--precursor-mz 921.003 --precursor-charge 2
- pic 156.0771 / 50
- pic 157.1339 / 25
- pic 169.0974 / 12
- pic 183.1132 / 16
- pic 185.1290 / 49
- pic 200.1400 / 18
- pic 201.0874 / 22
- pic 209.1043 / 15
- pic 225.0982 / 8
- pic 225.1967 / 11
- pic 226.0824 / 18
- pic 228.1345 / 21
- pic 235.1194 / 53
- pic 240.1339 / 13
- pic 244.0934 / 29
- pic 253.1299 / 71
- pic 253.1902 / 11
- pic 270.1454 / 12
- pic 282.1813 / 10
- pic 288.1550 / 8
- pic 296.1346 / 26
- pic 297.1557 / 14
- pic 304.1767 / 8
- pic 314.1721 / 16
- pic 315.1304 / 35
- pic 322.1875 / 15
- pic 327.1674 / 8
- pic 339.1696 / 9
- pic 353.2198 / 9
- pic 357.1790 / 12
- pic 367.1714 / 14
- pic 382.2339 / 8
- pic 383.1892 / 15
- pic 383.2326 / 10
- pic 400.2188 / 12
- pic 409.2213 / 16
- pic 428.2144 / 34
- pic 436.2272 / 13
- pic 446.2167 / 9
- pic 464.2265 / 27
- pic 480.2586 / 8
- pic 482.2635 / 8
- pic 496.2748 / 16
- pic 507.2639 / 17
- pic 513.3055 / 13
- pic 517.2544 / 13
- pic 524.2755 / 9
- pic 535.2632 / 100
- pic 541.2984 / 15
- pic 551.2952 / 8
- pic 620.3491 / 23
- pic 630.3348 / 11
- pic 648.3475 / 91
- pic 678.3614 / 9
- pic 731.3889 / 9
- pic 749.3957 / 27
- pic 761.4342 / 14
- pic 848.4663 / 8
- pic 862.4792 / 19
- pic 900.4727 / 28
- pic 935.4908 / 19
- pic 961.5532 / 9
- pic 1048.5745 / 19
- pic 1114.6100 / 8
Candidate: LAENLSVTLPAASHAIPH 80%; or something else 20%
Precursor neutral mass: 1839.991 Da
Annotated peaks: {"156.0771": "y1", "157.1339": "a2", "185.1290": "b2", "235.1194": "y2-18", "240.1339": "internal PAA", "253.1299": "y2", "270.1454": "internal SVT-18", "282.1813": "internal LPA", "288.1550": "internal SVT", "296.1346": "internal ASH", "314.1721": "b3", "315.1304": "internal AEN", "322.1875": "internal HAI", "327.1674": "internal PAAS", "339.1696": "internal ENL-18", "353.2198": "internal LPAA", "357.1790": "internal ENL", "367.1714": "internal AASH", "383.2326": "internal TLPA", "400.2188": "a4", "409.2213": "internal SHAI", "428.2144": "b4", "464.2265": "internal PAASH", "513.3055": "a5", "524.2755": "b5-17", "535.2632": "internal PAASHA", "541.2984": "b5", "900.4727": "y9", "1114.6100": "y11"}

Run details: Peptides were produced with trypsin as the protease. Acquired with HCD fragmentation.